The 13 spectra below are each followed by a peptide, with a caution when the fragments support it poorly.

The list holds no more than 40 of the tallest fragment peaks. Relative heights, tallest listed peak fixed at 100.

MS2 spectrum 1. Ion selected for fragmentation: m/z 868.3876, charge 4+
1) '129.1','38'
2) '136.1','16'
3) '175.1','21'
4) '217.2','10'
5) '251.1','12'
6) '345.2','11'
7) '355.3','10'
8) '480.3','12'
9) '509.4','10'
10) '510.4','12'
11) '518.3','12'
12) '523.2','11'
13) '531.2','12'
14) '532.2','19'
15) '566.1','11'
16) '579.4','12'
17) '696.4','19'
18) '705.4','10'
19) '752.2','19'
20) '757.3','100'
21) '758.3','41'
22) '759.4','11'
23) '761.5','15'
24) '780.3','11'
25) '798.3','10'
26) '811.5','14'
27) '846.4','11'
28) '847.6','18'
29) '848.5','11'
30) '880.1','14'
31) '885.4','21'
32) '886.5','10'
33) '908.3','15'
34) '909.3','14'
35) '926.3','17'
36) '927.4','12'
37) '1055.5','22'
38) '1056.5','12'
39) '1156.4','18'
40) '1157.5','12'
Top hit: EGSSHNWQHIT(ph)DQIGM(ox)FCFTGLKPEQVER
Confidence: 40%
Other possibilities: EGSSHNWQHITDQIGM(ox)FCFT(ph)GLKPEQVER - 35%; EGSS(ph)HNWQHITDQIGM(ox)FCFTGLKPEQVER - 5%; EGS(ph)SHNWQHITDQIGM(ox)FCFTGLKPEQVER - 5%
Ions assigned under the best match: {"175.1": "y1", "531.2": "y4", "532.2": "b9(2+)", "705.4": "y18(3+)", "757.3": "y6", "758.3": "y6+i", "780.3": "b7-H2O", "798.3": "b7", "885.4": "y7", "886.5": "y7+i", "908.3": "b8-H2O", "926.3": "b8", "927.4": "b8+i", "1055.5": "y9", "1056.5": "y9+i"}

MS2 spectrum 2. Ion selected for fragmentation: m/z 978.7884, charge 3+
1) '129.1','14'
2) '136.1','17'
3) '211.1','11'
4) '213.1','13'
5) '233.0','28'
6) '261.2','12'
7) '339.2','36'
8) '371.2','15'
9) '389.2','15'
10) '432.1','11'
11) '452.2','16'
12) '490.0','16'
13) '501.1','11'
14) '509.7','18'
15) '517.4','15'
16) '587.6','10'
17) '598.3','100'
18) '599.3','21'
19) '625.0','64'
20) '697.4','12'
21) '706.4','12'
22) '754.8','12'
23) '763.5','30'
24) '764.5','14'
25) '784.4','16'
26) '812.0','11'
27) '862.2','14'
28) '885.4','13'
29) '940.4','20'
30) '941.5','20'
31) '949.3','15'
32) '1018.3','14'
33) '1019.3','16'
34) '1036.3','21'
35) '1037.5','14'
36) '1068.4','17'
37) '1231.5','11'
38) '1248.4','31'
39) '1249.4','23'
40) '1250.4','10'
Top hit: none found

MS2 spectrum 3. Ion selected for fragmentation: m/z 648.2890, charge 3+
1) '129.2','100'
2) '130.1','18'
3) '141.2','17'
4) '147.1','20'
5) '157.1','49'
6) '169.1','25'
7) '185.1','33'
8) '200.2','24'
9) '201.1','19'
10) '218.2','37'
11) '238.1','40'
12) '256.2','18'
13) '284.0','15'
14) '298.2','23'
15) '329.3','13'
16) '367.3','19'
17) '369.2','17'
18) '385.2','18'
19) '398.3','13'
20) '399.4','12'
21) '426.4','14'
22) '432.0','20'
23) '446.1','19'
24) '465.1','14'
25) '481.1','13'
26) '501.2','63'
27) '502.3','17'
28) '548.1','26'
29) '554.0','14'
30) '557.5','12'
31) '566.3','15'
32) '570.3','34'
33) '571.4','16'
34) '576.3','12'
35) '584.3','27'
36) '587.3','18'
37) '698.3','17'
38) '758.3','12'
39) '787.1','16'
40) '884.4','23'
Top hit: SPAEAKS(ph)PAEVKS(ph)PGEAK
Confidence: 98%
Other possibilities: n/a
Bond coverage: 7 of 17
Ions assigned: {"129.2": "y1-H2O", "147.1": "y1", "157.1": "a2", "185.1": "b2", "200.2": "y2-H2O", "218.2": "y2", "238.1": "b3-H2O", "256.2": "b3", "329.3": "y3-H2O", "385.2": "b4", "501.2": "y5", "502.3": "y5+i", "548.1": "y10(2+) or y11-H3PO4(2+)", "566.3": "b6-H2O", "570.3": "y6-H3PO4", "571.4": "y6-H3PO4+i", "584.3": "b6", "698.3": "y7-H3PO4"}

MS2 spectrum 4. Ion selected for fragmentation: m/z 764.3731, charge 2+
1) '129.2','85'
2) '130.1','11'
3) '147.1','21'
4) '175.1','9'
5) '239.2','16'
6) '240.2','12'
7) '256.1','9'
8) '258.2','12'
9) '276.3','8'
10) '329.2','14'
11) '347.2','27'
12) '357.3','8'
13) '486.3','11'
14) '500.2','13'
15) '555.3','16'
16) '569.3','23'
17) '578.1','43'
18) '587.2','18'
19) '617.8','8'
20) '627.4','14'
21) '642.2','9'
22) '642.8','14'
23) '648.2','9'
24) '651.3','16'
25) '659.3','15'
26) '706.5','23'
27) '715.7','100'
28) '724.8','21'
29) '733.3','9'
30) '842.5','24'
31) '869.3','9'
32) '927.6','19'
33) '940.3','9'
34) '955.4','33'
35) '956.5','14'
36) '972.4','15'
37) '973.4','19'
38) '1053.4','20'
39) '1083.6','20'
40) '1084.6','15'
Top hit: VRTES(ph)SEALKAEK
Confidence: 85%
Other possibilities: VRTESS(ph)EALKAEK - 10%
Bond coverage: 9 of 12
Ions assigned under the best match: {"129.2": "y1-H2O", "147.1": "y1", "239.2": "b2-NH3", "256.1": "b2", "258.2": "y2-H2O", "276.3": "y2", "329.2": "a3", "347.2": "y3", "357.3": "b3", "486.3": "b4", "555.3": "b5-H3PO4", "578.1": "b11-H3PO4(2+)", "659.3": "y6", "715.7": "prec-H3PO4(2+)", "842.5": "b8-H3PO4", "869.3": "b7", "940.3": "b8", "955.4": "b9-H3PO4", "956.5": "b9-H3PO4+i", "1053.4": "b9", "1083.6": "b10-H3PO4", "1084.6": "b10-H3PO4+i"}

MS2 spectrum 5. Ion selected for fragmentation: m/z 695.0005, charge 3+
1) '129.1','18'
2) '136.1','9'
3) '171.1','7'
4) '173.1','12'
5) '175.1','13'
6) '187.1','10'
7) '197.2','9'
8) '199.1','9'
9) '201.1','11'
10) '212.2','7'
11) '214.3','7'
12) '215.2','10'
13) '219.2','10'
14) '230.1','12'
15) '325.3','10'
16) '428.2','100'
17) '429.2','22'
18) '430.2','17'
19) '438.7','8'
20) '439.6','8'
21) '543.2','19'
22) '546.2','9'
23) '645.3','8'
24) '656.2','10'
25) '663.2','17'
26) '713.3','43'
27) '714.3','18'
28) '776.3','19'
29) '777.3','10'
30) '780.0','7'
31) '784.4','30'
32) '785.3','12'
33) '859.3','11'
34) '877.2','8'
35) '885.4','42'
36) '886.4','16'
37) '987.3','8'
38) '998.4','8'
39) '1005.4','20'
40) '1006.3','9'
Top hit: KACGDSTLT(ph)QITAGLDPVGR
Confidence: 80%
Other possibilities: KACGDSTLTQIT(ph)AGLDPVGR - 10%
Ions assigned under the best match: {"175.1": "y1", "428.2": "y4", "429.2": "y4+i", "543.2": "y5", "656.2": "y6", "663.2": "b7", "713.3": "y7", "776.3": "b8", "777.3": "b8+i", "784.4": "y8", "785.3": "y8+i", "859.3": "b9-H3PO4", "877.2": "b17(2+) or b18-H3PO4(2+)", "885.4": "y9", "886.4": "y9+i", "987.3": "b10-H3PO4", "998.4": "y10"}

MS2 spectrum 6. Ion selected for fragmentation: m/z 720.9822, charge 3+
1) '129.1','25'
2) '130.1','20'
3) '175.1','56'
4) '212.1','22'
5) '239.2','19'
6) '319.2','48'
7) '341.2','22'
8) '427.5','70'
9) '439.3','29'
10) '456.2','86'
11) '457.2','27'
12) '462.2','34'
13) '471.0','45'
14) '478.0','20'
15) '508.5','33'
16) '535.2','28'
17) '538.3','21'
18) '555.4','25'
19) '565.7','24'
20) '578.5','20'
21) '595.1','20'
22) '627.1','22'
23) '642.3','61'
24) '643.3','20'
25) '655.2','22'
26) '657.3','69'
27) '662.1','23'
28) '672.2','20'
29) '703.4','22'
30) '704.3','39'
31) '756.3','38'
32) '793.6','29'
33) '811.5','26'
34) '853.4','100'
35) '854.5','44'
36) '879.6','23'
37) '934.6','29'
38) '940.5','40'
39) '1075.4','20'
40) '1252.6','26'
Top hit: DSLS(ph)THTSPSQSPNSVHGSR
Confidence: 30%
Other possibilities: DSLSTHTS(ph)PSQSPNSVHGSR - 25%; DS(ph)LSTHTSPSQSPNSVHGSR - 20%; DSLST(ph)HTSPSQSPNSVHGSR - 15%
Ions assigned under the best match: {"175.1": "y1", "319.2": "y3", "427.5": "y8(2+)", "439.3": "y4-NH3", "456.2": "y4", "457.2": "y4+i", "471.0": "y9(2+)", "535.2": "y10(2+)", "538.3": "b10-H2O(2+) or y5-NH3", "555.4": "y5", "578.5": "y11(2+)", "627.1": "y12(2+)", "642.3": "y6", "643.3": "y6+i", "655.2": "b12(2+)", "703.4": "b13(2+)", "756.3": "y7", "811.5": "b8-H3PO4", "853.4": "y8", "854.5": "y8+i", "940.5": "y9", "1075.4": "b10-H2O", "1252.6": "y12"}

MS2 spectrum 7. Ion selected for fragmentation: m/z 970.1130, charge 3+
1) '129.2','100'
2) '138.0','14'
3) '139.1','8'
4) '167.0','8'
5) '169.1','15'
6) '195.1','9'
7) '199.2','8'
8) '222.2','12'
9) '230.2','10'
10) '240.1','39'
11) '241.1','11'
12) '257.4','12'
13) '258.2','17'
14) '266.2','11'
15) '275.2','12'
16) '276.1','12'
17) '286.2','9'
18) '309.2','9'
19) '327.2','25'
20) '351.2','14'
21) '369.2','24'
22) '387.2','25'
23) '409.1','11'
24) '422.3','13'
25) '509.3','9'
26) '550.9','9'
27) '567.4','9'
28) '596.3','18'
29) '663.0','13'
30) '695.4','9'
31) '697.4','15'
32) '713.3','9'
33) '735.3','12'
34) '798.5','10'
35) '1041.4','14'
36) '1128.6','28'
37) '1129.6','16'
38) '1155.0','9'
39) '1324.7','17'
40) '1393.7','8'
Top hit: EKEPTKPLES(ph)PTS(ph)PVSNETTSSFKK
Confidence: 80%
Other possibilities: EKEPTKPLESPT(ph)S(ph)PVSNETTSSFKK - 10%; other - 10%
Ions assigned under the best match: {"129.2": "y1-H2O", "138.0": "y2(2+)", "230.2": "a2", "240.1": "b2-H2O", "258.2": "b2 or y2-NH3", "275.2": "y2", "369.2": "b3-H2O", "387.2": "b3", "422.3": "y3", "509.3": "y4", "596.3": "y5", "663.0": "y12(2+)", "695.4": "b6-H2O", "697.4": "y6", "713.3": "b6", "798.5": "y7", "1128.6": "y10", "1129.6": "y10+i", "1324.7": "y12", "1393.7": "y13-H3PO4"}

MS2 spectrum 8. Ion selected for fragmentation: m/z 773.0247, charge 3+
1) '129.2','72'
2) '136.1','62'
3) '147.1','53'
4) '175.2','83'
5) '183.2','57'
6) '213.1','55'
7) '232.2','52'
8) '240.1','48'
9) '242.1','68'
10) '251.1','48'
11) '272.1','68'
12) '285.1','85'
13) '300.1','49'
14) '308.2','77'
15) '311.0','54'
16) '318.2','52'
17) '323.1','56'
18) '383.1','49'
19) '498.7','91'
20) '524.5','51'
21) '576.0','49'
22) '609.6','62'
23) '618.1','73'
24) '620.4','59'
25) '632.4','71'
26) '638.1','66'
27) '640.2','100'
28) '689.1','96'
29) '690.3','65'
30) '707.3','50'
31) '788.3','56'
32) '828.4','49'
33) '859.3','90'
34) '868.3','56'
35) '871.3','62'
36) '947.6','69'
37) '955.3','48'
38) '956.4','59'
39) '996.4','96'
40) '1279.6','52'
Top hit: not identified

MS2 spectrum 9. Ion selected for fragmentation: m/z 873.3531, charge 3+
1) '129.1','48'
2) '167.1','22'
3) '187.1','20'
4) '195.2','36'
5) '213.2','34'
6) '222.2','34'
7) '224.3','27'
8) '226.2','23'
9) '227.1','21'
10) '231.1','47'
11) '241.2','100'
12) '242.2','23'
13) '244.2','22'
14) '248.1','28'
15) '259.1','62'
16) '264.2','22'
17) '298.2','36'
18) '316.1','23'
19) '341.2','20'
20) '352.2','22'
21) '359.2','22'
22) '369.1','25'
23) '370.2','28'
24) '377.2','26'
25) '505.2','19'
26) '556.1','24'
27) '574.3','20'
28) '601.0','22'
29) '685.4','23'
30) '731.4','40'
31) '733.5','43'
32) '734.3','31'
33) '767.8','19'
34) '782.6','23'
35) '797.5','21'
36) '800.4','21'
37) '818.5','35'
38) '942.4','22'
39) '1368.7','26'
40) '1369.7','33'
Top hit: no confident match

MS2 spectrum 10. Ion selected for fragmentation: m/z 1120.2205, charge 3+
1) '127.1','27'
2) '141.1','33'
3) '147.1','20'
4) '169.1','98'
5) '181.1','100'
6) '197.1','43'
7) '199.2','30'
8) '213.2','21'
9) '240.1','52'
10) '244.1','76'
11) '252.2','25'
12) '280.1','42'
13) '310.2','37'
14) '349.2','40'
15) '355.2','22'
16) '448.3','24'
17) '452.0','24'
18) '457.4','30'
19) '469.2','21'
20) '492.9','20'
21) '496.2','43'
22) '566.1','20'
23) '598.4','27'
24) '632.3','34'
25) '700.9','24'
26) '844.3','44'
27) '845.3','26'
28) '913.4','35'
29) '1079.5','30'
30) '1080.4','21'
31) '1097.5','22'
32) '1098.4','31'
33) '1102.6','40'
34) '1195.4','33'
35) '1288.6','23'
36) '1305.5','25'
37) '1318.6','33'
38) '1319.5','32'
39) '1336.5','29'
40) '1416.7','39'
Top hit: no reliable match

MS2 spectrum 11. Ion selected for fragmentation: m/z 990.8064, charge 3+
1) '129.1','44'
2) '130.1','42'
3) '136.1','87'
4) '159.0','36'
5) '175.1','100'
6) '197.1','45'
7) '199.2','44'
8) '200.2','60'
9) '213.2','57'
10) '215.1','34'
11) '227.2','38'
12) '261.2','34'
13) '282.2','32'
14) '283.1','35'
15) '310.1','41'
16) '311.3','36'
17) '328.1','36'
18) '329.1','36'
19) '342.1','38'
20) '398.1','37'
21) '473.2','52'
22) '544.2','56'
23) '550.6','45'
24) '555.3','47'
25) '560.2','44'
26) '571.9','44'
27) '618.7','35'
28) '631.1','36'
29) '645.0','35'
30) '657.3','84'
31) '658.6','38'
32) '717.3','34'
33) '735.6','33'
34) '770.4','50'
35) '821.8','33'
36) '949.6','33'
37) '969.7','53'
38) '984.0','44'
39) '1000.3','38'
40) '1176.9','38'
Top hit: no confident match

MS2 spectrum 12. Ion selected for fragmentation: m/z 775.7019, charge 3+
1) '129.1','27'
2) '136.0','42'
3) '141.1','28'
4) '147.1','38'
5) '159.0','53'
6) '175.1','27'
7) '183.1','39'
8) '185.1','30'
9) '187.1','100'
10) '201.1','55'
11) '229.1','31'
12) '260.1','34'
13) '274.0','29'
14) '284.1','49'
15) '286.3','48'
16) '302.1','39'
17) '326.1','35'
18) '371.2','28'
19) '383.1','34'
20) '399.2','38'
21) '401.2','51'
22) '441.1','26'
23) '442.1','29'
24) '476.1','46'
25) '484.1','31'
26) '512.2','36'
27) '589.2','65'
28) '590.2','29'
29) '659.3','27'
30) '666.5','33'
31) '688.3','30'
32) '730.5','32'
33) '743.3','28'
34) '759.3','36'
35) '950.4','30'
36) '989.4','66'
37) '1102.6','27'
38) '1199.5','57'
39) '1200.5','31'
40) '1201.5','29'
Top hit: GEVPCTVTTAS(ph)PLDDAVLSELK
Confidence: 60%
Other possibilities: GEVPCTVT(ph)TASPLDDAVLSELK - 15%; GEVPCT(ph)VTTASPLDDAVLSELK - 15%; GEVPCTVTT(ph)ASPLDDAVLSELK - 10%
Ions assigned under the best match: {"129.1": "y1-H2O", "147.1": "y1", "159.0": "a2", "187.1": "b2", "260.1": "y2", "371.2": "y3-H2O", "383.1": "b4", "476.1": "y4", "589.2": "y5", "590.2": "y5+i", "688.3": "y6", "743.3": "prec-H3PO4(3+)", "759.3": "y7", "989.4": "y9", "1102.6": "y10", "1199.5": "y11", "1200.5": "y11+i"}

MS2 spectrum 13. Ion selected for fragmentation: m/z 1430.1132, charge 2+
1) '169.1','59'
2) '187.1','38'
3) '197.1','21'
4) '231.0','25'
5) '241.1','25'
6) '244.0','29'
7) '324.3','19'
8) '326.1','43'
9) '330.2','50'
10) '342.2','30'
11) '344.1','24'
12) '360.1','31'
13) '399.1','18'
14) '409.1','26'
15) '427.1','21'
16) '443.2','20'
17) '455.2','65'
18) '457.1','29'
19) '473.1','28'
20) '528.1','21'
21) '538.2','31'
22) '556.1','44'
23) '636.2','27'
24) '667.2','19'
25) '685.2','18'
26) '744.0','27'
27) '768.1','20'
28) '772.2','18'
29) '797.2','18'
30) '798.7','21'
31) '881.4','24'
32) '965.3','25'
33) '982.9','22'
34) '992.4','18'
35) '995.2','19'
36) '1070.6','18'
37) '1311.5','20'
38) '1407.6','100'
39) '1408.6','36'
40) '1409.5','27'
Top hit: unidentified

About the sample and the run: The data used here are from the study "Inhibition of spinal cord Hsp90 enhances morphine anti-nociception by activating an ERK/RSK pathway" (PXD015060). The sample analysed here came from Mus musculus. Recorded on Orbitrap Fusion Lumos. Fragment tolerance: 0.5 m/z.